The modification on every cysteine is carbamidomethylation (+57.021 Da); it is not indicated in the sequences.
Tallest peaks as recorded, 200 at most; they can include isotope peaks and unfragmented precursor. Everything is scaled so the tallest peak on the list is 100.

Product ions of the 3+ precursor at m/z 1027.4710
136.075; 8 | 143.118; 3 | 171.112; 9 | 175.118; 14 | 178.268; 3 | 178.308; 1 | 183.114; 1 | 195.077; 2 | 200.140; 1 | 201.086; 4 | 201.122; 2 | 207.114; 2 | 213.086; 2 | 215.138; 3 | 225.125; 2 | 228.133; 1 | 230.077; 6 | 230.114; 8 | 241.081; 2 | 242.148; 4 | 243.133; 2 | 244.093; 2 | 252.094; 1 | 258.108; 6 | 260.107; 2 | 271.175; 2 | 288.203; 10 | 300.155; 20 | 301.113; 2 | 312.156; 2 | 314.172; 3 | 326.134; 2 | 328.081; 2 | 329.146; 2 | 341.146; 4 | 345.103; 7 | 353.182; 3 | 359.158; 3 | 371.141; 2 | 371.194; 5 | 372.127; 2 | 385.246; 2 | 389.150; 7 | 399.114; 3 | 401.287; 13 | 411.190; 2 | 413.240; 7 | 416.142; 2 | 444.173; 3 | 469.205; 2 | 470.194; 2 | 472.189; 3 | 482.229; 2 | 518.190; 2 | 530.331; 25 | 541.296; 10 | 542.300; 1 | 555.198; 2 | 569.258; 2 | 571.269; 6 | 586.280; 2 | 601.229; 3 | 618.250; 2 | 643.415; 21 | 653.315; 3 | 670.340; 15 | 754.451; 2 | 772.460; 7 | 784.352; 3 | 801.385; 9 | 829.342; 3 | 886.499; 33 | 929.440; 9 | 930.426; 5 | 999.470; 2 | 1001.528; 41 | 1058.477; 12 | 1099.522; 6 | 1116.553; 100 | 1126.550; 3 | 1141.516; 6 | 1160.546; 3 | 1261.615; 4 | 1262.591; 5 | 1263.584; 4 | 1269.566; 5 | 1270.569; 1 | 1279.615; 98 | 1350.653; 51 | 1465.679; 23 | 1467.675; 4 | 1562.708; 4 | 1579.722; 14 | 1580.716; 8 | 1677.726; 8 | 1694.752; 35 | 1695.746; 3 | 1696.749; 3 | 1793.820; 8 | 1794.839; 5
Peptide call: VAELQEMQETQVDNDAYDDNEIEIIR 99%
Protein: Ribosome hibernation promotion factor (hpf, Q99VM3); Location: 110-135; Organism: Staphylococcus aureus; Measured neutral mass: 3079.391 Da; Termini: one end was not made by the enzyme; Stretches of unproven order: V1-A2, T10-Q11
Peak identities: 136.075 immonium Y; 143.118 a2; 171.112 b2; 175.118 y1; 200.140 QV-CO internal; 201.086 AE internal; 215.138 EL-CO internal; 225.125 EL-H2O internal; 228.133 QV internal; 230.077 DN internal; 230.114 TQ internal; 242.148 LQ internal; 243.133 EL internal; 244.093 NE internal; 258.108 QE internal; 260.107 MQ internal; 271.175 y2-NH3; 288.203 y2; 300.155 b3; 301.113 NDA internal; 314.172 AEL internal; 329.146 VDN internal; 341.146 QET-H2O internal; 345.103 DND internal; 353.182 ELQ-H2O internal; 359.158 QET internal; 371.141 QEM-H2O internal; 371.194 ELQ internal; 385.246 a4; 389.150 QEM internal; 401.287 y3; 413.240 b4; 416.142 DNDA internal; 444.173 VDND internal; 518.190 EMQE internal; 530.331 y4; 541.296 b5; 542.300 b5 iso1; 643.415 y5; 653.315 b6-NH3; 670.340 b6; 754.451 y6-H2O; 772.460 y6; 784.352 b7-NH3; 801.385 b7; 886.499 y7; 929.440 b8; 1001.528 y8; 1058.477 b9; 1099.522 y9-NH3; 1116.553 y9; 1141.516 b10-H2O; 1261.615 y10-H2O; 1262.591 y10-NH3; 1263.584 y10-NH3 iso1; 1269.566 b11-H2O; 1270.569 b11-H2O iso1; 1279.615 y10; 1350.653 y11; 1465.679 y12; 1562.708 y13-NH3; 1579.722 y13; 1580.716 y13 iso1; 1677.726 y14-NH3; 1694.752 y14; 1695.746 y14 iso1; 1696.749 y14 iso2; 1793.820 y15

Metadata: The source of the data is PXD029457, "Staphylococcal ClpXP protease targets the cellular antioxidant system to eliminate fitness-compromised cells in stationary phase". The sample material stems from Staphylococcus aureus. Digestion enzyme: trypsin. Instrument used: Orbitrap Fusion Lumos.